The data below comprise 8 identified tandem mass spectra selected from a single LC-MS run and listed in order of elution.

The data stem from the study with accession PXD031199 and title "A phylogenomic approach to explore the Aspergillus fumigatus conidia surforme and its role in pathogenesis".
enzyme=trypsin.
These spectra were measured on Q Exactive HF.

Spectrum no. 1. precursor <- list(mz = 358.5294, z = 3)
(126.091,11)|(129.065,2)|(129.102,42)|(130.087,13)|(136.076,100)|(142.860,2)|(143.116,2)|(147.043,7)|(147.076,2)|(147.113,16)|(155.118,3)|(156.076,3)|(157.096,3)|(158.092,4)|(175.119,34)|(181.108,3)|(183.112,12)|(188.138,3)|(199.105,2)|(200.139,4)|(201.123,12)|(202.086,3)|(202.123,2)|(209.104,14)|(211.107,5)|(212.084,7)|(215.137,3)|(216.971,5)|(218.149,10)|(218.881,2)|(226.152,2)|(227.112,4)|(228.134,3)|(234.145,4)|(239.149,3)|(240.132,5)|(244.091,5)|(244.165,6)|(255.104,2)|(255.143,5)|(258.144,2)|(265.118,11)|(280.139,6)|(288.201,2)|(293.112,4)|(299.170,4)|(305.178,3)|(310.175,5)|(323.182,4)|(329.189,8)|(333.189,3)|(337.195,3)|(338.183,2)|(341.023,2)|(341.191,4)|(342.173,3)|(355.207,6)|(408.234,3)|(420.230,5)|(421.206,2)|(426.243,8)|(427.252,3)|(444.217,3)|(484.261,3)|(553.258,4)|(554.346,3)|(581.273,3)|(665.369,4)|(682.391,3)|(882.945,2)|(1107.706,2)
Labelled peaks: 129.10 = y1-H2O; 130.09 = y1-NH3; 136.08 = imm Y; 147.11 = y1; 181.11 = AH-CO internal; 200.14 = y2-H2O; 201.12 = y2-NH3; 209.10 = AH internal; 218.15 = y2; 228.13 = VQ internal; 265.12 = a2; 280.14 = AHA internal; 293.11 = b2; 333.19 = y6-NH3++; 337.20 = y3-H2O; 338.18 = y3-NH3; 355.21 = y3; 408.23 = y4-H2O; 426.24 = y4; 554.35 = y5; 665.37 = y6-NH3; 682.39 = y6
Suggested sequence: YEVQKAHAK (prob. 99%)
Modified residues: none
Elemental formula: C48H76N14O14

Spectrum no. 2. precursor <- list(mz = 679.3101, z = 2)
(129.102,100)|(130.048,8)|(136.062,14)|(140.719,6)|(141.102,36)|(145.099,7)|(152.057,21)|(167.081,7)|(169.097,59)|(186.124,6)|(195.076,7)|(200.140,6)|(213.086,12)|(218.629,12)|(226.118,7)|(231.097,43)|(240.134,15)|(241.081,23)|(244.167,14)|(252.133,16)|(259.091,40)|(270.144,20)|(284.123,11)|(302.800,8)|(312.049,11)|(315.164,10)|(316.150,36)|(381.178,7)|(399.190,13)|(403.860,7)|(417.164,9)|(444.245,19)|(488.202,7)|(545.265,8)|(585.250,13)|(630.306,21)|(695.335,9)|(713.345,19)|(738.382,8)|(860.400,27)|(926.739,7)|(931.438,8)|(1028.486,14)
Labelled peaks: 130.05 = y1-H2O; 231.10 = a2; 240.13 = APA internal; 241.08 = b2-H2O; 252.13 = PAT-H2O internal; 259.09 = b2; 270.14 = PAT internal; 315.16 = GEK internal; 316.15 = y3; 399.19 = PATE internal; 417.16 = TEGE internal; 444.25 = y4; 585.25 = PATEGE internal; 630.31 = y6; 860.40 = y8; 931.44 = y9; 1028.49 = y10
Suggested sequence: EEAPATEGEKPAE (prob. 99%)
Modified residues: none
Elemental formula: C56H88N14O25

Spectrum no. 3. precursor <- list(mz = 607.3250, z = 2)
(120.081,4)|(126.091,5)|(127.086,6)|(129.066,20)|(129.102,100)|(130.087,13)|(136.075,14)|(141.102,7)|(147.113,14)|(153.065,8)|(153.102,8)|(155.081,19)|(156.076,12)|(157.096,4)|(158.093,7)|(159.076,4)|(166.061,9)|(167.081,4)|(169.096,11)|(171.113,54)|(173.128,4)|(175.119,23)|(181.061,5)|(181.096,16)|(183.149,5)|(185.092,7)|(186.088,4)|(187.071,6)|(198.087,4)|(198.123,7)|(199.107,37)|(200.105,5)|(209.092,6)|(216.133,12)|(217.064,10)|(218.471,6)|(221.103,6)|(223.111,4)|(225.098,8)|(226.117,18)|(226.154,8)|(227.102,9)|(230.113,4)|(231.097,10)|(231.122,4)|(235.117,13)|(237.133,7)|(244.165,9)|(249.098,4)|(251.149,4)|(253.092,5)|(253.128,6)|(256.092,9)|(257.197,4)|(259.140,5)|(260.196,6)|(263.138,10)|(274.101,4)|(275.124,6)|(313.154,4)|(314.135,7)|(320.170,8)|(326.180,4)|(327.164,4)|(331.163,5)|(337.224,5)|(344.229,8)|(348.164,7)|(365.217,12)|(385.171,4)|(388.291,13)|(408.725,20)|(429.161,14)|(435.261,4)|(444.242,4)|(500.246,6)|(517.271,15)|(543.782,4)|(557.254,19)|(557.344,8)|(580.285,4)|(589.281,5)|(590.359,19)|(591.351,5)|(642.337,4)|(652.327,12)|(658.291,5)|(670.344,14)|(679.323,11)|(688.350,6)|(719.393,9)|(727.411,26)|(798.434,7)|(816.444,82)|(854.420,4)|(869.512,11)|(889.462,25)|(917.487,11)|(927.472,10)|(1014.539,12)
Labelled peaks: 129.07 = b2; 129.10 = y1-H2O; 130.09 = y1-NH3; 147.11 = y1; 200.11 = b3; 226.12 = GAP internal; 260.20 = y2; 314.14 = PES internal; 327.16 = GAPT internal; 388.29 = y3; 408.73 = y7++; 429.16 = PESD internal; 444.24 = SDKL internal; 557.25 = PESDK internal; 670.34 = PESDKL internal; 719.39 = y6; 798.43 = y7-H2O; 816.44 = y7; 917.49 = y8; 1014.54 = y9
Suggested sequence: AGAPTPESDKLK (prob. 99%)
Modified residues: none
Elemental formula: C52H88N14O19

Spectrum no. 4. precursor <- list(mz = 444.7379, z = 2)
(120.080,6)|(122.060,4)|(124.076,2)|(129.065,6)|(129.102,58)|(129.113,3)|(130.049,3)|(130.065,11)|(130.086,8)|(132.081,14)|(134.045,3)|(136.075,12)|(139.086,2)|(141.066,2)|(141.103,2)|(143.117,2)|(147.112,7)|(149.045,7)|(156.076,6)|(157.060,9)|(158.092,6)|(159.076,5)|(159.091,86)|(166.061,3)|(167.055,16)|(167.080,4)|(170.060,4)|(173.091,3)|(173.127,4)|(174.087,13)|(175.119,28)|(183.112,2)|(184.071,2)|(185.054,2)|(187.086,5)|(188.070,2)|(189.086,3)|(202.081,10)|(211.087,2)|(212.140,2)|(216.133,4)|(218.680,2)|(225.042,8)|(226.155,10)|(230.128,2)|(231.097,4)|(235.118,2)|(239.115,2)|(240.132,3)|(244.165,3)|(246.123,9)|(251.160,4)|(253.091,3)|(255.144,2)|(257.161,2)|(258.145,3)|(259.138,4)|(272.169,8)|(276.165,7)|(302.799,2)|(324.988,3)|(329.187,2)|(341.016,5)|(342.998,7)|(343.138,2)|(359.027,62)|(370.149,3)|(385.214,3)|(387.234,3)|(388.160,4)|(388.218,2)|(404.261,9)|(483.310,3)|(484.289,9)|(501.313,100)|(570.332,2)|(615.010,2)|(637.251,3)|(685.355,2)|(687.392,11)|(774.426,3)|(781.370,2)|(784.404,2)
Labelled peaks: 129.11 = imm R; 158.09 = y1-NH3; 159.09 = imm W; 174.09 = a2; 175.12 = y1; 184.07 = b2-H2O; 185.05 = b2-NH3; 202.08 = b2; 226.16 = PK internal; 251.16 = y4++; 259.14 = y2-NH3; 276.17 = y2; 370.15 = b3-H2O; 387.23 = y3-NH3; 388.16 = b3; 404.26 = y3; 483.31 = y4-H2O; 484.29 = y4-NH3; 501.31 = y4; 687.39 = y5; 774.43 = y6
Suggested sequence: NSWPKTR (prob. 99%)
Modified residues: none
Elemental formula: C39H61N13O11

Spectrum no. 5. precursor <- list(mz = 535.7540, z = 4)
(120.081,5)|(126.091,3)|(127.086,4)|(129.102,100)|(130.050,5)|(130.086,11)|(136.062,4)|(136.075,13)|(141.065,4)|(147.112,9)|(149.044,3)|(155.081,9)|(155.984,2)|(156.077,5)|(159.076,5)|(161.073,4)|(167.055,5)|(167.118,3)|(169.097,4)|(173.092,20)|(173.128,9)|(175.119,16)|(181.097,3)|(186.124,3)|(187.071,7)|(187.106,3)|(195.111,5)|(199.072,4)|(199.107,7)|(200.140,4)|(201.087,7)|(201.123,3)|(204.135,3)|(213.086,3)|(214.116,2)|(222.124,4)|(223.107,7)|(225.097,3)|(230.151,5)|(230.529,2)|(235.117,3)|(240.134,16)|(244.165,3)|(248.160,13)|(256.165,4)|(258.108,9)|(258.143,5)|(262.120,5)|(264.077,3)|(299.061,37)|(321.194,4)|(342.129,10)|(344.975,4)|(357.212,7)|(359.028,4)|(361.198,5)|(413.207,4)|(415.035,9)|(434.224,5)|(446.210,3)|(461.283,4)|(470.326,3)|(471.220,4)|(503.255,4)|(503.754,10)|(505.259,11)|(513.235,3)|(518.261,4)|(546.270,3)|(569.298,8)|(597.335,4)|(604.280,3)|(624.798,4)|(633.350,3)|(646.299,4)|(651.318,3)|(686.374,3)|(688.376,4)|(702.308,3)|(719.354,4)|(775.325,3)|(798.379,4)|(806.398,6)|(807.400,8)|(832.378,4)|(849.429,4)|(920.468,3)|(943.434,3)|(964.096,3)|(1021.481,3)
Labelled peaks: 129.10 = y1-H2O; 130.09 = y1-NH3; 147.11 = y1; 173.09 = a2; 201.09 = b2; 230.15 = y2-H2O; 248.16 = y2; 258.11 = b3; 434.22 = y4; 505.26 = y5; 633.35 = y6; 775.33 = b7; 849.43 = y8; 920.47 = y9
Suggested sequence: AEGMKEEMKGEASEKAGETK (prob. 99%)
Modified residues: none
Elemental formula: C86H146N24O35S2

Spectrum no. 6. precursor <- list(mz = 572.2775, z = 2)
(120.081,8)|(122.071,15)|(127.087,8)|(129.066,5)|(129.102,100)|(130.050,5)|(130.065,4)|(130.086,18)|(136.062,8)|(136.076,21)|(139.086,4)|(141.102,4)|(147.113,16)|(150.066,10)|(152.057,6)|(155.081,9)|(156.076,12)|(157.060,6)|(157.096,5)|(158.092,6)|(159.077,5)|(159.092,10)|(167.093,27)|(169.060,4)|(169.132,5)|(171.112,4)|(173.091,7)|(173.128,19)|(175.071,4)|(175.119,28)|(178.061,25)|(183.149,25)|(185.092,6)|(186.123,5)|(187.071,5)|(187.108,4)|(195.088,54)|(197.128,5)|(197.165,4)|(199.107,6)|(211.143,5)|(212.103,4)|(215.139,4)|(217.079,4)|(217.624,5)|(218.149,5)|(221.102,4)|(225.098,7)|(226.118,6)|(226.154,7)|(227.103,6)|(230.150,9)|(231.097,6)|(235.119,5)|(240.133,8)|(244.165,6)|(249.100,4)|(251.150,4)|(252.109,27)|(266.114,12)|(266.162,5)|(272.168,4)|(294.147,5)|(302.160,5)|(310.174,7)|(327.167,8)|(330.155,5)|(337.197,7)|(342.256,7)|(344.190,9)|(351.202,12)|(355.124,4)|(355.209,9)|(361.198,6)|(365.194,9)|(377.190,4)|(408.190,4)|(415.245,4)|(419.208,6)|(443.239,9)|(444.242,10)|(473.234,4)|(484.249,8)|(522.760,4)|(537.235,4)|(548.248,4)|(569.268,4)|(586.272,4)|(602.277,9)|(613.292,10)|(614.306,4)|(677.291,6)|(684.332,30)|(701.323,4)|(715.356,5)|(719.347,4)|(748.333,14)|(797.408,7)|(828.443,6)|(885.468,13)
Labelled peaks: 129.10 = y1-H2O; 130.09 = y1-NH3; 147.11 = y1; 167.09 = a2; 195.09 = b2; 230.15 = y2-CH4SO; 252.11 = b3; 294.15 = y2; 337.20 = a4; 365.19 = b4; 408.19 = y3; 473.23 = y4-CH4SO; 537.24 = y4; 602.28 = y5-CH4SO; 828.44 = y7-CH4SO; 885.47 = y8-CH4SO
Suggested sequence: GHGLIEENM[Oxidation]K (prob. 99%)
Modified residues: oxidation on M9
Elemental formula: C47H78N14O17S

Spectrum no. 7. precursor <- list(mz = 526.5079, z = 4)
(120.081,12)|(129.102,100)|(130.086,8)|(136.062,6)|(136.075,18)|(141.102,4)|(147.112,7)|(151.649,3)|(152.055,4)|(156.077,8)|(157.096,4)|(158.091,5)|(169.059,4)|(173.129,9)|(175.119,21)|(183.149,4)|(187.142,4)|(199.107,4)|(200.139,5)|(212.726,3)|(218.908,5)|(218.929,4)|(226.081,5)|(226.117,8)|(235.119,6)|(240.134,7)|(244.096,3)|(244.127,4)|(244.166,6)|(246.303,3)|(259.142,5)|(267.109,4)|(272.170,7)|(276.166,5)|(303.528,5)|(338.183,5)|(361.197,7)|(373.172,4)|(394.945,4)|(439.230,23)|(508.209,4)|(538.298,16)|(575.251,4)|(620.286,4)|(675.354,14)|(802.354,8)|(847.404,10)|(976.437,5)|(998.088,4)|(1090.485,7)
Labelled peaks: 136.08 = imm Y; 158.09 = y1-NH3; 175.12 = y1; 259.14 = y2-NH3; 276.17 = y2; 338.18 = y5++; 373.17 = DKE internal; 439.23 = y3; 538.30 = y4; 675.35 = y5; 847.40 = y7; 976.44 = y8; 1090.49 = y9
Suggested sequence: VKDKEGENINEGDHVYTR (prob. 90%)
Modified residues: none
Elemental formula: C88H139N27O33

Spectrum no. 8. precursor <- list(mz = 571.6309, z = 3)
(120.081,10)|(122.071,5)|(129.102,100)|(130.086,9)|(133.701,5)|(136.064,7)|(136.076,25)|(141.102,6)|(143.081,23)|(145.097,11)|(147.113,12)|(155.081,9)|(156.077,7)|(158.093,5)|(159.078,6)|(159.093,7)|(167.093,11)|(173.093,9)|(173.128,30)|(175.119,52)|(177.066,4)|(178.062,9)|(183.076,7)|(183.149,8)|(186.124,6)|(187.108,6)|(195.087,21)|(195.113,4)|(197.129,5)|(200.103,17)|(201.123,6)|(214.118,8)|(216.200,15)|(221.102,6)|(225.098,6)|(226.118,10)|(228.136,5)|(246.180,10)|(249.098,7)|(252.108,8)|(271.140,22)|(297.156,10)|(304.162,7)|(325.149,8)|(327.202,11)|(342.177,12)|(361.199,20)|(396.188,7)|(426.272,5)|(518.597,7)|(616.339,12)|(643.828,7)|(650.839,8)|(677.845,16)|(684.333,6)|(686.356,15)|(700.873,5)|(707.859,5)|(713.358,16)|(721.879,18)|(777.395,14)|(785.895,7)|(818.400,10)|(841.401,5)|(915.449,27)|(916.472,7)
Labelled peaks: 143.08 = b2; 158.09 = y1-NH3; 175.12 = y1; 214.12 = AAA internal; 271.14 = b3; 304.16 = y2; 325.15 = b4-NH3; 342.18 = b4; 396.19 = b5-NH3; 650.84 = y12++; 677.85 = y13-NH3++; 686.36 = y13++; 713.36 = y6-H2O; 721.88 = y14++; 777.40 = y15-NH3++; 785.90 = y15++
Suggested sequence: AAQAAAAAREAEAARER (prob. 90%)
Modified residues: none
Elemental formula: C68H117N27O25